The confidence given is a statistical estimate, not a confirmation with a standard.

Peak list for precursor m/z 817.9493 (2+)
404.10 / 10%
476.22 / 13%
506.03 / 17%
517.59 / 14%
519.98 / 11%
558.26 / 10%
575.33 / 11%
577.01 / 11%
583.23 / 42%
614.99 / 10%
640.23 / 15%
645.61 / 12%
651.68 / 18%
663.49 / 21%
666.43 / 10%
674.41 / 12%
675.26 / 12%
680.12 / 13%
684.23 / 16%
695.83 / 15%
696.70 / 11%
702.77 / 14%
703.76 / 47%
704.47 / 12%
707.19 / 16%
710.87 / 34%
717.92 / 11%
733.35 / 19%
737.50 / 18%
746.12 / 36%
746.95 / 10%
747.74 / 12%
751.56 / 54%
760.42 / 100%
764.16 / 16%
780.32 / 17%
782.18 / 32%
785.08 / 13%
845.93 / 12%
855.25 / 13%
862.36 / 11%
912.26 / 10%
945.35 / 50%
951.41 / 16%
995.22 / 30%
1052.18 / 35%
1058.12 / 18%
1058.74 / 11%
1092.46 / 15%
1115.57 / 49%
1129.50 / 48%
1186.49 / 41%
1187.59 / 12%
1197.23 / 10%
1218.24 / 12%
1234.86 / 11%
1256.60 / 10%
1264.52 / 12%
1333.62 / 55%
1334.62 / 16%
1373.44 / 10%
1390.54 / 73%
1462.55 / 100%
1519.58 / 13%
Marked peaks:
506.03 → y4
577.01 → y5
583.23 → b5
684.23 → b6
760.42 → b13++
780.32 → b7-H2O
945.35 → b8
951.41 → y8
1052.18 → y9
1129.50 → b10
1186.49 → b11
1187.59 → b11 isotope
1264.52 → y11
1333.62 → b12
1334.62 → b12 isotope
1519.58 → b13
Candidate peptides:
1) LKEIVTNFLAGFE[Carbamidomethyl]P: 0.40
2) [Carbamidomethyl]-LKEIVTNFLAGFEP: 0.15
These differ only in where the modification sits.

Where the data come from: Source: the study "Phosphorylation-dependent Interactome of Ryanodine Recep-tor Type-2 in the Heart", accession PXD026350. Source organism: Mus musculus. The proteins underwent trypsin digestion. The peptide ions were fragmented by CID; the mass spectrometer was LTQ Orbitrap Discovery. Fragment tolerance: 0.5 m/z.